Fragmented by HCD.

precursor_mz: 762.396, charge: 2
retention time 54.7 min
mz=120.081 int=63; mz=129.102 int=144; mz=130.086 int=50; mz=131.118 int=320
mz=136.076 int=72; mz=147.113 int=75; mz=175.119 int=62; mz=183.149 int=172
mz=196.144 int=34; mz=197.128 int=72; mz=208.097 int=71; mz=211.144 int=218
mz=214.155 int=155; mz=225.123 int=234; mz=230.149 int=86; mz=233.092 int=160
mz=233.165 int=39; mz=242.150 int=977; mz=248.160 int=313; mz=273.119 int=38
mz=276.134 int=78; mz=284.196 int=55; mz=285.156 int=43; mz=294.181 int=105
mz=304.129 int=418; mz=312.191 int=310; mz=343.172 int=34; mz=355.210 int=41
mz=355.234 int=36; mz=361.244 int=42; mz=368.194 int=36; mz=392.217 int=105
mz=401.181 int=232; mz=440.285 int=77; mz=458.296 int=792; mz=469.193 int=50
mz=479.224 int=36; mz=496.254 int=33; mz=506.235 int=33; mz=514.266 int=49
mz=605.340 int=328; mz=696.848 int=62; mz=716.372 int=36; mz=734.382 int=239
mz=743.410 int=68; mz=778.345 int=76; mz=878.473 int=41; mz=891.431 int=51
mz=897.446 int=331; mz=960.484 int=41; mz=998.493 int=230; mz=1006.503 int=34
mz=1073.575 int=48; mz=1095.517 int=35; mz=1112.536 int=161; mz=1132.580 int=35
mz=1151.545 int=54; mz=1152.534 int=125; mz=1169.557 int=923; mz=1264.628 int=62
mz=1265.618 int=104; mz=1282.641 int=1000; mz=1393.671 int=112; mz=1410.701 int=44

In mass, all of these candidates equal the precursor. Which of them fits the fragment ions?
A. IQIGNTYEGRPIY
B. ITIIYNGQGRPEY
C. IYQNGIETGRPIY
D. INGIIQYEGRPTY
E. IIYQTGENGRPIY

A
b and y ions matched to peaks: 12 for A, 1 for B, 4 for C, 2 for D and 5 for E.

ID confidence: secure, 99%
Assigned peaks: 136.076 = imm(Y), 183.149 = int PI-CO, 211.144 = int PI, 214.155 = a2, 225.123 = b2-NH3, 242.150 = b2, 273.119 = int GNT, 285.156 = int IGN, 343.172 = int EGR, 355.234 = b3, 392.217 = y3, 506.235 = int YEGR, 605.340 = y5, 696.848 = y12-H2O²⁺, 716.372 = y6-H2O, 734.382 = y6, 897.446 = y7, 998.493 = y8, 1095.517 = y9-NH3, 1112.536 = y9, 1132.580 = b10, 1151.545 = y10-H2O, 1152.534 = y10-NH3, 1169.557 = y10, 1264.628 = y11-H2O, 1265.618 = y11-NH3, 1282.641 = y11, 1393.671 = y12-NH3, 1410.701 = y12